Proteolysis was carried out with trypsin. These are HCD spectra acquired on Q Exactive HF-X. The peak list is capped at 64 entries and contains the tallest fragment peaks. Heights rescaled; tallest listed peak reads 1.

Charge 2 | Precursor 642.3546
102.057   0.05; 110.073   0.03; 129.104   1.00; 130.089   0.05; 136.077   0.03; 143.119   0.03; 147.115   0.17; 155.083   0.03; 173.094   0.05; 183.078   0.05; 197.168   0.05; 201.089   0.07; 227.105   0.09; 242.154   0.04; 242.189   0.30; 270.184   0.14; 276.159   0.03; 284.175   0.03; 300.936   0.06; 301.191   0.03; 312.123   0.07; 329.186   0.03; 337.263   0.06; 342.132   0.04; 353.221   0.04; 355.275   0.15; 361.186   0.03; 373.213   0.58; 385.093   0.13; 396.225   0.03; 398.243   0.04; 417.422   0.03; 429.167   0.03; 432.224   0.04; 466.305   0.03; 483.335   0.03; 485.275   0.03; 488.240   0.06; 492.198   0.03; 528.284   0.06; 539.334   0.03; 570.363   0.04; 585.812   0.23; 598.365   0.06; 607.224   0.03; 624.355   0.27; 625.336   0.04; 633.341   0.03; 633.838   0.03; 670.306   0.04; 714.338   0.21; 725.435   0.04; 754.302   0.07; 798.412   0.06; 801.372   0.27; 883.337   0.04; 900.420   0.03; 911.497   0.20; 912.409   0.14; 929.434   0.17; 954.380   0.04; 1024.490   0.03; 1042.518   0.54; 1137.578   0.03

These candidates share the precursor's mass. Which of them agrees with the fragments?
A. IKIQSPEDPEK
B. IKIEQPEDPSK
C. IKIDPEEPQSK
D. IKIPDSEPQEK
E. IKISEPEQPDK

Best fit: A
Matched b and y ions by option: 14 for A, 7 for B, 8 for C, 9 for D and 7 for E.

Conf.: near certain, 99%
Ions assigned: [(147.12, "y1"), (276.16, "y2"), (373.21, "y3"), (488.24, "y4"), (714.34, "y6"), (801.37, "y7"), (929.43, "y8"), (1042.52, "y9"), (585.81, "y10(2+)"), (242.19, "b2"), (355.28, "b3"), (483.34, "b4"), (570.36, "b5"), (911.50, "b8"), (129.10, "y1-H2O"), (130.09, "y1-NH3"), (912.41, "y8-NH3"), (337.26, "b3-H2O"), (466.31, "b4-NH3"), (633.84, "prec-NH3(2+)"), (227.11, "int(PE)"), (242.15, "int(IQ)"), (329.19, "int(IQS)"), (342.13, "int(PED)"), (429.17, "int(SPED)"), (102.06, "imm. E")]